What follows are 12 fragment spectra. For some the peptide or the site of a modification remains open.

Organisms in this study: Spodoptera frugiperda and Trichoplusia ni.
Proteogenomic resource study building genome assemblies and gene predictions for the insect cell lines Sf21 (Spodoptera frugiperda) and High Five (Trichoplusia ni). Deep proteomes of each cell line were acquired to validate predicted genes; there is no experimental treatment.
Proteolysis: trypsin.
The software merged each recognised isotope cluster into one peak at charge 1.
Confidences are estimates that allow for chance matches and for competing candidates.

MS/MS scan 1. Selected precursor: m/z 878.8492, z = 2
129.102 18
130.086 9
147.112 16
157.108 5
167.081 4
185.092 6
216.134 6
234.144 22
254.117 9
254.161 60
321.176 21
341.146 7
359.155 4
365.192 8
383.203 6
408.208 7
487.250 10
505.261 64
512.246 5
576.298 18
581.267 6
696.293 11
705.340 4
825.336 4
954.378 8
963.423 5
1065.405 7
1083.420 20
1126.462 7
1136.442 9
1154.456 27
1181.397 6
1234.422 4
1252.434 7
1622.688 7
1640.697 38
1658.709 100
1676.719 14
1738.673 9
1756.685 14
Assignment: RPEES[Phospho]DEEEAPSSSK
Estimated probability: 0.98
Alternative assignments: none
Calculated mass: 1755.6836 Da | Precursor mass error: +0.1 ppm | From protein: ATP-dependent helicase brm (LOC118262304, A0A2H1W267)
Fragment ions:
mz,ion
129.10,y1-H2O
130.09,y1-NH3
147.11,y1
167.08,int. PS-H2O
185.09,int. PS
216.13,y2-H2O
234.14,y2
254.16,b2
321.18,y3
359.16,int. PSSS
365.19,b3-H2O
383.20,b3
408.21,y4
487.25,y5-H2O
505.26,y5
512.25,b4
576.30,y6
581.27,b5-H3PO4
696.29,b6-H3PO4
705.34,y7
825.34,b7-H3PO4
954.38,b8-H3PO4
963.42,y9
1083.42,b9-H3PO4
1154.46,b10-H3PO4
1181.40,b9
1234.42,b10-H2O
1252.43,b10
1756.69,parent

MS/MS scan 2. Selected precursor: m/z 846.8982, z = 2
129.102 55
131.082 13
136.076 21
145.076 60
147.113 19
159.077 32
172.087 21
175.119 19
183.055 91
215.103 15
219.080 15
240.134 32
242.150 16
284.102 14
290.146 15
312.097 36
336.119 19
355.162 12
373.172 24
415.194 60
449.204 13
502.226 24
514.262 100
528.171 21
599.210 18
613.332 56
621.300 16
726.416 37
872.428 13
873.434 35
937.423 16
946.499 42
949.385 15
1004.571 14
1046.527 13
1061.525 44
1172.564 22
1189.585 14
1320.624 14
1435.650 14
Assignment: GTVDMQDGYLVVN[Ammonia-loss]GNK
Estimated probability: 0.35
Alternative assignments: GTVDMQDGYLVVNGN[Ammonia-loss]K (confidence 0.35)
Fragment ions for the first candidate:
mz,ion
129.10,y1-H2O
131.08,a2
136.08,Y immonium
147.11,y1
159.08,b2
215.10,int. VD
240.13,b3-H2O
336.12,int. DGY
355.16,b4-H2O
373.17,b4
415.19,y4
449.20,int. DGYL
514.26,y5
613.33,y6
726.42,y7
946.50,y9
1061.53,y10
1172.56,y11-NH3
1189.59,y11
1320.62,y12
1435.65,y13

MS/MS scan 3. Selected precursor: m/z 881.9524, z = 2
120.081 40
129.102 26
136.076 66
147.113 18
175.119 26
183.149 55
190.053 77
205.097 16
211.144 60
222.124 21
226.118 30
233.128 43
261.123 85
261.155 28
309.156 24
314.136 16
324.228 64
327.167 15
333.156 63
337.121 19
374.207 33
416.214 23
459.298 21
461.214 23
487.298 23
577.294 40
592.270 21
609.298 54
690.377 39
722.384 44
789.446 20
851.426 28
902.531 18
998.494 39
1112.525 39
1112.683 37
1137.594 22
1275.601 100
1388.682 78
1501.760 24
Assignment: YPILYNFELPSYSR as its M+1 isotope
Estimated probability: 0.90
Alternative assignments: none
Calculated mass: 1760.8774 Da
Fragment ions:
mz,ion
120.08,F immonium
136.08,Y immonium
175.12,y1
183.15,int. PI-CO
211.14,int. PI
233.13,a2
261.12,b2
324.23,int. PIL
374.21,b3
592.27,y5-NH3
609.30,y5
722.38,y6
851.43,y7
998.49,y8
1275.60,y10
1388.68,y11
1501.76,y12

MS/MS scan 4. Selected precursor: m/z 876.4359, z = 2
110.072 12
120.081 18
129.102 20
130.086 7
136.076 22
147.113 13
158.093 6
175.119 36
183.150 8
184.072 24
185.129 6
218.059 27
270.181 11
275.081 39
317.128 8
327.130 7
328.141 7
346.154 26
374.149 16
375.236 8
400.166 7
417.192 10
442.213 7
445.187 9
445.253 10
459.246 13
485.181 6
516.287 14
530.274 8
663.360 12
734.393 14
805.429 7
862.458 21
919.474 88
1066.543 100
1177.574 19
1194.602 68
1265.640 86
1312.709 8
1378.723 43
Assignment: GC[Carbamidomethyl]GVLAQFGGAAFAGAAAR
Estimated probability: 0.99
Alternative assignments: none
Calculated mass: 1750.8573 Da | Precursor mass error: -0.0 ppm | From protein: Importin-5 (LOC118262844, A0A2H1V8C6)
Fragment ions:
mz,ion
120.08,F immonium
158.09,y1-NH3
175.12,y1
185.13,int. LA
218.06,b2
270.18,int. GVL
275.08,b3
317.13,int. C[Carbamidomethyl]GV
346.15,a4
374.15,b4
445.25,y5
516.29,y6
663.36,y7
734.39,y8
805.43,y9
862.46,y10
919.47,y11
1066.54,y12
1177.57,y13-NH3
1194.60,y13
1265.64,y14
1378.72,y15

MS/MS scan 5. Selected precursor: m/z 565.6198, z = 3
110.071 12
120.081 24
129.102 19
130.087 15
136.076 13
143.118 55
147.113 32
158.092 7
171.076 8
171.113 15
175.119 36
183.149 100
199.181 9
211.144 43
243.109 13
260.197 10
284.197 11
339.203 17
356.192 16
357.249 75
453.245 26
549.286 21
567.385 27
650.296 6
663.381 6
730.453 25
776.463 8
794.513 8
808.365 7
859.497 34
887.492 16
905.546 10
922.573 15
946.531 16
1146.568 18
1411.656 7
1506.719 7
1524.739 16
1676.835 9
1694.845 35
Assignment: GILLPLLESGDC[Carbamidomethyl]TLR, carrying a calcium ion in place of two protons (+37.947 Da) at an undetermined site
Estimated probability: 0.40
Alternative assignments: none
Fragment ions:
mz,ion
143.12,a2
158.09,y1-NH3
171.11,b2
175.12,y1
284.20,b3
549.29,y4
808.37,y7
859.50,a8
887.49,b8
1146.57,b11
1411.66,y12
1506.72,y13-H2O
1524.74,y13
1694.85,parent

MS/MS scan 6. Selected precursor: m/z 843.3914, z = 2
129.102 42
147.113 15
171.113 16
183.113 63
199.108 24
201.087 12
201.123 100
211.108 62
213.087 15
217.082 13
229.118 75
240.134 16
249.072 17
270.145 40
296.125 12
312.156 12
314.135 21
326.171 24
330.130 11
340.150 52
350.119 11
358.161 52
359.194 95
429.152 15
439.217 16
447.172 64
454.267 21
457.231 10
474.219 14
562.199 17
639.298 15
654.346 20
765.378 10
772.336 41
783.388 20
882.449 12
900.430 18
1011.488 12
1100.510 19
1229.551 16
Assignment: KETNDDLGATFSEEK as its M+2 isotope
Estimated probability: 0.60
Alternative assignments: none
Fragment ions:
mz,ion
129.10,y1-H2O
147.11,y1
240.13,b2-H2O
359.19,b3
474.22,y4-H2O
639.30,y5

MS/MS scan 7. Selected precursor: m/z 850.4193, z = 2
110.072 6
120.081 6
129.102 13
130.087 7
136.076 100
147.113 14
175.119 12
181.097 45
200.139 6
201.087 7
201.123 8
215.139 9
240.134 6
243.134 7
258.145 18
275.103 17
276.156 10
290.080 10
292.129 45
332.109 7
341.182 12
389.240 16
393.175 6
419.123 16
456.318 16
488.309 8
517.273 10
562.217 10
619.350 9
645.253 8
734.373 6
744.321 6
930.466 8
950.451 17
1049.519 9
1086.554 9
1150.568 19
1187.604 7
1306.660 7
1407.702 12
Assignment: YQTGVTVTDDMVIEK as its M+1 isotope
Estimated probability: 0.99
Alternative assignments: none
Calculated mass: 1697.8182 Da
Fragment ions:
mz,ion
129.10,y1-H2O
130.09,y1-NH3
136.08,Y immonium
147.11,y1
201.12,int. VT
215.14,int. IE-CO
243.13,int. IE
258.15,y2-H2O
275.10,b2-NH3
276.16,y2
292.13,b2
332.11,int. TDD
389.24,y3
393.18,b3
488.31,y4
619.35,y5
734.37,y6
950.45,y8
1049.52,y9
1150.57,y10
1306.66,y12
1407.70,y13

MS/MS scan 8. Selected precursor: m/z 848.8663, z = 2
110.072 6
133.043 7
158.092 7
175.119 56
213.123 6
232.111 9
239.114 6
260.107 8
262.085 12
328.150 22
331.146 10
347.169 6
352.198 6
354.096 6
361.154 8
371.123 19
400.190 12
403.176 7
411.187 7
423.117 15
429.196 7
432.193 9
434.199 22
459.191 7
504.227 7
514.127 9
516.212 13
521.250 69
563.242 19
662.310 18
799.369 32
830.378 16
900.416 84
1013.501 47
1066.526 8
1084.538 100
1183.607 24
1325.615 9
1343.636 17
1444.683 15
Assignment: TC[Trioxidation]TC[Carbamidomethyl]VAITHVESGDR
Estimated probability: 0.90
Alternative assignments: none
Calculated mass: 1695.7192 Da | Precursor mass error: -0.7 ppm
Fragment ions:
mz,ion
110.07,H immonium
133.04,C(cam) immonium
158.09,y1-NH3
175.12,y1
232.11,int. C[Carbamidomethyl]V-CO
239.11,int. TH
260.11,int. C[Carbamidomethyl]V
262.09,int. TC[Carbamidomethyl]
331.15,int. C[Carbamidomethyl]VA
347.17,y3
352.20,int. ITH
354.10,b3
361.15,int. TC[Carbamidomethyl]V
400.19,y7++
432.19,int. TC[Carbamidomethyl]VA
434.20,y4
514.13,b4
563.24,y5
662.31,y6
799.37,y7
900.42,y8
1013.50,y9
1066.53,y10-H2O
1084.54,y10
1183.61,y11
1325.62,y12-H2O
1343.64,y12
1444.68,y13

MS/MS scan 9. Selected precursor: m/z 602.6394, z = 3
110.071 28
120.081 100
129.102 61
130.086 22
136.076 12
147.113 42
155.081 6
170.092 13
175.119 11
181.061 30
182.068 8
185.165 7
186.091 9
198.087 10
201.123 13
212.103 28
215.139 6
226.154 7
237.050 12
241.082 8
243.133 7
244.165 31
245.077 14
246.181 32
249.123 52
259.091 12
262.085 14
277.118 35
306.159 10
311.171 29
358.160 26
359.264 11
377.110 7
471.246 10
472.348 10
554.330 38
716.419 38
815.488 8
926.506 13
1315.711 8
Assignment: NM[Oxidation]DIKEENVDELIVK as its M+1 isotope
Estimated probability: 0.99
Alternative assignments: none
Calculated mass: 1803.8924 Da | From protein: RNA-binding protein NOB1 (LOC118274296, A0A2H1VJX2)
Fragment ions:
mz,ion
129.10,y1-H2O
130.09,y1-NH3
147.11,y1
198.09,b2-CH4SO
246.18,y2
262.09,b2
358.16,int. DEL
359.26,y3
377.11,b3
471.25,int. DELI
472.35,y4
716.42,y6
815.49,y7
1315.71,y11

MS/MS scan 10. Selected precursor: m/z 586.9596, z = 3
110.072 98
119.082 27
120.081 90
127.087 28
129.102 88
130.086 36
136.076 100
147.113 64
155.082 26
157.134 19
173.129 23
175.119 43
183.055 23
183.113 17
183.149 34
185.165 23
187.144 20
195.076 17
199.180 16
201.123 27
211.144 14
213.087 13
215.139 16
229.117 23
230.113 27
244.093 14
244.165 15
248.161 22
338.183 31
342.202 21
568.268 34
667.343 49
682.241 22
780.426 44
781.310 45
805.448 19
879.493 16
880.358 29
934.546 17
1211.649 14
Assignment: HENEN[Deamidated]GVVVLVTEYR
Estimated probability: 0.70
Alternative assignments: HEN[Deamidated]ENGVVVLVTEYR (confidence 0.20)
Fragment ions for the first candidate:
mz,ion
110.07,H immonium
136.08,Y immonium
175.12,y1
338.18,y2
568.27,y4
667.34,y5
682.24,b6
780.43,y6
781.31,b7
879.49,y7

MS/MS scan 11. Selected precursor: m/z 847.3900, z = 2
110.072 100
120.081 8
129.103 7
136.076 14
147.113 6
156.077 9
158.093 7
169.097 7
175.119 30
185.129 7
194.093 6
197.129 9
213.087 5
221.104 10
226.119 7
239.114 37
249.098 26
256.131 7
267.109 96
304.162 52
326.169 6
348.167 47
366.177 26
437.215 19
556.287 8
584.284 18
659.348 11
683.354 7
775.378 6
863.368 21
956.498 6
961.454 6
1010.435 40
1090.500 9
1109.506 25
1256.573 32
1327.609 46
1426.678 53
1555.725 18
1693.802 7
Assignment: HEVAFVFGQMQDER as its M+1 isotope
Estimated probability: 0.90
Alternative assignments: none
Calculated mass: 1691.7726 Da
Fragment ions:
mz,ion
110.07,H immonium
120.08,F immonium
158.09,y1-NH3
175.12,y1
239.11,a2
249.10,b2-H2O
267.11,b2
304.16,y2
348.17,b3-H2O
366.18,b3
437.22,b4
556.29,a5
584.28,b5
683.35,b6
863.37,y7
1010.44,y8
1109.51,y9
1256.57,y10
1327.61,y11
1426.68,y12
1555.73,y13

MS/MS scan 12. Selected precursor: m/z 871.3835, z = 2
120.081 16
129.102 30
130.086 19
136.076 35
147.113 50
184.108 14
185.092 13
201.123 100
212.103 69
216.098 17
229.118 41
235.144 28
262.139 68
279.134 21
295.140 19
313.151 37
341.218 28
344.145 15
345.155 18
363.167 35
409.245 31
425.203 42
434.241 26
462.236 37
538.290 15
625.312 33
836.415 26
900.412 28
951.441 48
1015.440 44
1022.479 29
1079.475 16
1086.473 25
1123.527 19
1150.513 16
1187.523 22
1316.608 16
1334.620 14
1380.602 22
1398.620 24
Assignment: DLDPNTAN[Deamidated]M[Oxidation]QSLYDK
Estimated probability: 0.99
Alternative assignments: none
Calculated mass: 1740.7512 Da | Precursor mass error: +0.7 ppm | From protein: Rab GDP dissociation inhibitor (LOC118263272, A0A2H1WXM1)
Fragment ions:
mz,ion
129.10,y1-H2O
130.09,y1-NH3
136.08,Y immonium
147.11,y1
184.11,int. PN-CO
201.12,a2
212.10,int. PN
216.10,int. NT
229.12,b2
262.14,y2
295.14,int. PNT-H2O
313.15,int. PNT
344.15,b3
425.20,y3
538.29,y4
836.42,y7-CH4SO
900.41,y7
951.44,y8-CH4SO
1015.44,y8
1022.48,y9-CH4SO
1086.47,y9
1123.53,y10-CH4SO
1187.52,y10
1334.62,y12-CH4SO
1380.60,y12-H2O
1398.62,y12